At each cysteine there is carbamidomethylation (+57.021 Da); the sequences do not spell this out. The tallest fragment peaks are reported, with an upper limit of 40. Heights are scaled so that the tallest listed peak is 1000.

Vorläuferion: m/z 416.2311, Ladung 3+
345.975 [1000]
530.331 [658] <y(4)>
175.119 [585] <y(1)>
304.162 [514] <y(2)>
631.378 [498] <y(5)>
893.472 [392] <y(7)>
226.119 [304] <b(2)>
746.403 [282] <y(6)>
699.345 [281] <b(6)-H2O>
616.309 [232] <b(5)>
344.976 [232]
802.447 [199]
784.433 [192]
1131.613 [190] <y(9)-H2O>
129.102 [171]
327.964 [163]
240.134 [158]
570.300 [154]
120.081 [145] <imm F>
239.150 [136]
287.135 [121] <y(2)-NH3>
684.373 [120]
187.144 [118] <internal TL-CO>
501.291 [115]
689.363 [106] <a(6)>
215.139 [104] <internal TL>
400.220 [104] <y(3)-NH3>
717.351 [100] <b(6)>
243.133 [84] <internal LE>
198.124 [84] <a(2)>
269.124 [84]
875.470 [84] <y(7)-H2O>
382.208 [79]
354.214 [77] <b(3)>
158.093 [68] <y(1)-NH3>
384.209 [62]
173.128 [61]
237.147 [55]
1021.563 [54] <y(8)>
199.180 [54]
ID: PQKFDTLLER
Match confidence: very high, 99%
Modified residues: none; Elemental formula: C56H91N15O17; Mass error: -0.2 ppm; Bond coverage: 7 of 9; Specificity: one end was not made by the enzyme; Order not fixed by the main ion series: P1-Q2

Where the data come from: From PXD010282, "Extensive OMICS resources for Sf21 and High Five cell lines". Organisms in this study: Spodoptera frugiperda and Trichoplusia ni. Proteolytic enzyme: trypsin. Charge deconvolution was applied to those fragments whose charge was readable.